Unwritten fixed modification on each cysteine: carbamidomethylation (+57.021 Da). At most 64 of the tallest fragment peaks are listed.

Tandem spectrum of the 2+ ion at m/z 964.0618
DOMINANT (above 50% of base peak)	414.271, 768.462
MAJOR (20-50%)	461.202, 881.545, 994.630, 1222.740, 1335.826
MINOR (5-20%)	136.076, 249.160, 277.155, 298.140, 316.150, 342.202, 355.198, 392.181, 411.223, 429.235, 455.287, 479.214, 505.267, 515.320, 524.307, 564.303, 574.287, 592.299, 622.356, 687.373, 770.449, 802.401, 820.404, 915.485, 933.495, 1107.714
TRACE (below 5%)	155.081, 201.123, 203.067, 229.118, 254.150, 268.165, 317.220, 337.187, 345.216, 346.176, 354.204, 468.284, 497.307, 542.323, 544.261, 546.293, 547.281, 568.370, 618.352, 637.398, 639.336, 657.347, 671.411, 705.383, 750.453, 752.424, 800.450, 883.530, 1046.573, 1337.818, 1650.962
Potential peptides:
1) YIDSIIDLLLPGVTPGIK 99%
Modified residues: none
Monoisotopic mass: 1926.1078 Da
Precursor mass error: +0.7 ppm
Intensity explained: 85%
Observed mass: 1926.109 Da
Stretches of unproven order: Y1-I2, G12-V13, G16-K18
Assignments:
136.076 → Y immonium
155.081 → internal PG
201.123 → internal SI
203.067 → internal DS
229.118 → internal ID
249.160 → a2
254.150 → internal PGV
268.165 → internal LPG
277.155 → b2
298.140 → internal IDS-H2O
316.150 → internal IDS
317.220 → y3
342.202 → internal IID
355.198 → internal PGVT
392.181 → b3
414.271 → y4
429.235 → internal IDSI
455.287 → internal IIDL
461.202 → b4-H2O
479.214 → b4
497.307 → y5-H2O
515.320 → y5
564.303 → a5
574.287 → b5-H2O
592.299 → b5
671.411 → y7
687.373 → b6-H2O
705.383 → b6
750.453 → y8-H2O
768.462 → y8
802.401 → b7-H2O
820.404 → b7
881.545 → y9
915.485 → b8-H2O
933.495 → b8
994.630 → y10
1046.573 → b9
1107.714 → y11
1222.740 → y12
1335.826 → y13
1650.962 → y16

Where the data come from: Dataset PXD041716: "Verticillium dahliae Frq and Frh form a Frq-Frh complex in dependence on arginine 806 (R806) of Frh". Source species: Verticillium dahliae JR2. Recorded for this sample: strain: JR2; material: mycelium; medium: simulated xylem medium; time: 2 days; extract: GFP pull-down eluate. The digestion used trypsin. MS used: Q Exactive HF. Fragment m/z values are singly charged equivalents where a charge could be assigned, and as recorded otherwise.